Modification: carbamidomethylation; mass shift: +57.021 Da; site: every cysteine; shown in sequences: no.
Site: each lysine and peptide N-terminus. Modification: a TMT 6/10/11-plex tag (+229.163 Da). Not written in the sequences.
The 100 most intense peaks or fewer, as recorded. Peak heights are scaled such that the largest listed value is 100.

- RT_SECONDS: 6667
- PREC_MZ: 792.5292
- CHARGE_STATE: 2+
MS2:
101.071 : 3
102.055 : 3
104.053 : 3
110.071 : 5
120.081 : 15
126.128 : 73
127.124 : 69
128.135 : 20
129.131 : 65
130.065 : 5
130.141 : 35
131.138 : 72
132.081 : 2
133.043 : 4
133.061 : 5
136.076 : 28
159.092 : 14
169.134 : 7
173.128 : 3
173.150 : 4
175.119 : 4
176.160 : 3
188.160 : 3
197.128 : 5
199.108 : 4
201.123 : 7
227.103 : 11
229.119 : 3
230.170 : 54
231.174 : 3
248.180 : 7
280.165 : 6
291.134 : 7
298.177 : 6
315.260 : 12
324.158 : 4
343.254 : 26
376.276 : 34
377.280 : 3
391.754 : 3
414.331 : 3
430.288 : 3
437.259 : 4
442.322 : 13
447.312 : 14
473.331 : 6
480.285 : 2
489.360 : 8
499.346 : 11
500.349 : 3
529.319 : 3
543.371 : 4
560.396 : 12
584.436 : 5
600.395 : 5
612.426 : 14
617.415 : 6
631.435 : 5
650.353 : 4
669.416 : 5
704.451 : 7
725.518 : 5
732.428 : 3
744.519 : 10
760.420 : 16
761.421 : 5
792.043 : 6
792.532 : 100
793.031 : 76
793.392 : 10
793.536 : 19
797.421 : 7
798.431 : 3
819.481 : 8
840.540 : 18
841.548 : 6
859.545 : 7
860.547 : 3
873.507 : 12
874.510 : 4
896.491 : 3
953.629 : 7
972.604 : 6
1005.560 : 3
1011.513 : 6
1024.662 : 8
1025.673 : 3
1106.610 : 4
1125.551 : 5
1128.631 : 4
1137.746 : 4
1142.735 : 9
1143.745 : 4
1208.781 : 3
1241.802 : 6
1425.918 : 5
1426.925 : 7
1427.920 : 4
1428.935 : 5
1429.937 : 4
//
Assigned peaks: y1 +K at 376.276; y2 +A at 447.312; y3 +L at 560.396; y4 +A at 631.435; y5 +L at 744.519; y6 +D at 859.545; y9 +GLL at 1142.735; y10 +V at 1241.802; b1 +L at 343.254; b2 +V at 442.322; b3 +G at 499.346; b4 +L at 612.426; b5 +L at 725.518; b6 +D at 840.540; b7 +L at 953.629; b8 +A at 1024.662; b9 +L at 1137.746; b10 +A at 1208.781; y2-NH3 at 430.288; a1 at 315.260; a2 at 414.331; a4 at 584.436; prec²⁺ at 792.532; intact tag at 230.170; reporter ion at 126.128; reporter ion at 127.124; reporter ion at 128.135; reporter ion at 129.131; reporter ion at 130.141; reporter ion at 131.138; intact tag M+1 at 231.174; y1 M+1 at 377.280; b3 M+1 at 500.349; prec²⁺ M+1 at 793.031; prec²⁺ M+2 at 793.536; b6 M+1 at 841.548; y6 M+1 at 860.547; b8 M+1 at 1025.673; y9 M+1 at 1143.745
Best match: LVGLLDLALAK (99%)
Modifications: only the fixed ones; Share of listed intensity explained: 70%; Backbone bonds with an ion: 10 of 10; Precursor neutral mass: 1583.044 Da; Order taken from the database: none

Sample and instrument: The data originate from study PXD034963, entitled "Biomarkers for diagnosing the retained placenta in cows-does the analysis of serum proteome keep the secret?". Sample organism: Bos taurus. The sample: material: serum; time: 12-24 h after calving; mixed groups: retained placenta and physiologic puerperium samples plus pooled internal standard. Proteins were cut into peptides with trypsin. The mass spectrometer was Q Exactive.